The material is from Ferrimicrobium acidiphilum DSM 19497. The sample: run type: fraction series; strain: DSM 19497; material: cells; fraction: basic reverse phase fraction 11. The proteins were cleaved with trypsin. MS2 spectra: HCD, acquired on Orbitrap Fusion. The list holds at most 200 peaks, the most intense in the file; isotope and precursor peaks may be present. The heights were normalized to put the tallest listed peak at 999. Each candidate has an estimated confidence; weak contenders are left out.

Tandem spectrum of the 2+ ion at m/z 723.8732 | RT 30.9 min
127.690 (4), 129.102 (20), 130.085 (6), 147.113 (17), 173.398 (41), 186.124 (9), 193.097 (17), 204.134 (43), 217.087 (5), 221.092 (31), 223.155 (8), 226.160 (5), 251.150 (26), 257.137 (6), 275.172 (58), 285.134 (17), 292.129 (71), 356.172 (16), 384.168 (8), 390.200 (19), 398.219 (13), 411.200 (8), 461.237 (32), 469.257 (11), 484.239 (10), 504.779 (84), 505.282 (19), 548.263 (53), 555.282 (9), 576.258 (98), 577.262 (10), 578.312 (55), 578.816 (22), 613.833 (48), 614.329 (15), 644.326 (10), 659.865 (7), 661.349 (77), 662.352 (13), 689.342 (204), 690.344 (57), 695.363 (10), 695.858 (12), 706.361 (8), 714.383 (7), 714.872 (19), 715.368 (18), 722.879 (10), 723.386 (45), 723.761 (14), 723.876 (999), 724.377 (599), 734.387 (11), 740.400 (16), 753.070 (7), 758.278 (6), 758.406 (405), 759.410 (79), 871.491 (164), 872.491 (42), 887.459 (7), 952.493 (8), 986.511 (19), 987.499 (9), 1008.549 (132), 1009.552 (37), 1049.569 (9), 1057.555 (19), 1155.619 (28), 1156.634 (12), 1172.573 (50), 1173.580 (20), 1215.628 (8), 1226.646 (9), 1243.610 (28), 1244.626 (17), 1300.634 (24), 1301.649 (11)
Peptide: GYAFHLPTVADAGK, probability 0.99
Mods: none
Calculated monoisotopic mass: 1445.7303 Da
Precursor error: +1.1 ppm
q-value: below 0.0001
From protein: Uncharacterized protein (FEAC_09450, A0A0D8FVC6)
Observed mass: 1445.732 Da
Peptide ends: one end was not made by the enzyme
Fragment matches: 723.88 -> prec++; 724.38 -> prec++ 13C; 758.41 -> y8+; 689.34 -> b6+; 871.49 -> y9+; 1008.55 -> y10+; 576.26 -> b5+; 504.78 -> y10++; 759.41 -> y8+ 13C; 661.35 -> y7+; 292.13 -> b3+; 275.17 -> y3+; 690.34 -> b6+ 13C; 578.31 -> y11++; 548.26 -> a5+; 1172.57 -> b11+; 613.83 -> y12++; 204.13 -> y2+; 872.49 -> y9+ 13C; 1009.55 -> y10+ 13C; 461.24 -> y5+; 221.09 -> b2+; 1243.61 -> b12+; 1155.62 -> y11+; 251.15 -> int. HL; 1300.63 -> b13+; 578.82 -> y11++ 13C; 129.10 -> y1-H2O+; 1173.58 -> b11+ 13C; 505.28 -> y10++ 13C; 986.51 -> b9+; 1057.56 -> b10+; 390.20 -> y4+; 714.87 -> prec-H2O++; 715.37 -> prec-H2O++ 13C; 193.10 -> a2+; 147.11 -> y1+; 285.13 -> int. FH; 740.40 -> y8-H2O+; 356.17 -> int. AFH; 614.33 -> y12++ 13C; 398.22 -> int. FHL; 662.35 -> y7+ 13C; 695.86 -> y13++ 13C; 469.26 -> int. AFHL; 644.33 -> y7-NH3+; 695.36 -> y13++; 577.26 -> b5+ 13C; 484.24 -> int. PTVAD; 555.28 -> int. PTVADA; 186.12 -> y2-H2O+; 1226.65 -> y12+; 223.16 -> int. HL-CO; 130.09 -> y1-NH3+